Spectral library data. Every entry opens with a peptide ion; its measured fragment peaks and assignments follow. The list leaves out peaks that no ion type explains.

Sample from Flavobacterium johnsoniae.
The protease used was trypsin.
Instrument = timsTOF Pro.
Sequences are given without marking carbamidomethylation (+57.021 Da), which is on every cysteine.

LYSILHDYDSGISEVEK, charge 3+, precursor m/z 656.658
- {249.163, 3} a2
- {355.208, 2} b6-H2O²⁺
- {364.187, 2} b3
- {366.181, 1} internal LHD
- {375.221, 3} y3
- {451.270, 5} internal SILH
- {591.301, 17} y5
- {604.292, 3} b10²⁺
- {650.987, 4} parent-NH3³⁺
- {704.395, 3} y6
- {746.355, 4} y13²⁺
- {802.903, 13} y14²⁺
- {842.448, 3} b7
- {918.945, 6} y16-H2O²⁺
- {927.941, 32} y16²⁺
- {945.467, 4} y9-H2O
- {1126.535, 6} y10
- {1361.596, 6} y12-NH3
- {1378.599, 2} y12
- {1691.815, 100} y15
Confidence: very high